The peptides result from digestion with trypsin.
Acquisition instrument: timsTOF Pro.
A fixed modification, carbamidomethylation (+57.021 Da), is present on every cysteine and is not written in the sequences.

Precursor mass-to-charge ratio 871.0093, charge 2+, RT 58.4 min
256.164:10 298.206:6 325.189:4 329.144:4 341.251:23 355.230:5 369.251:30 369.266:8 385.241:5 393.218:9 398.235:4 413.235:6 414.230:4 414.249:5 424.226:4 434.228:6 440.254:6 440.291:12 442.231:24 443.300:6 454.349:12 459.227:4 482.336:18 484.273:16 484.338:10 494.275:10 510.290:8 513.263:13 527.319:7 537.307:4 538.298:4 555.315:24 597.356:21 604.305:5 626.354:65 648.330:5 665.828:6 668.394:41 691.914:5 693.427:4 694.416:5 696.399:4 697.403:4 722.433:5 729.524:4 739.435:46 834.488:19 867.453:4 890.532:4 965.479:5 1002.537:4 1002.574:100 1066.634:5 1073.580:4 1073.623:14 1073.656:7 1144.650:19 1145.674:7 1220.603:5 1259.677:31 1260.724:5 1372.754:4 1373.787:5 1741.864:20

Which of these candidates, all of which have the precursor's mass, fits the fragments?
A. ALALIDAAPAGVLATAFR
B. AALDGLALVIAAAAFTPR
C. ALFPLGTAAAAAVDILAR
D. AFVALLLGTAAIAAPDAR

Answer: A
For the b and y ions, the match counts are 15 for A, 1 for B, 0 for C and 0 for D.

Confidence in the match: 99%
Annotated peaks: 256.164 b3; 325.189 internal PAGV; 369.251 b4; 393.218 y3; 482.336 b5; 494.275 y4; 537.307 y11²⁺; 597.356 b6; 668.394 b7; 739.435 b8; 834.488 y8; 1002.574 y10; 1073.623 y11; 1144.650 y12; 1259.677 y13; 1372.754 y14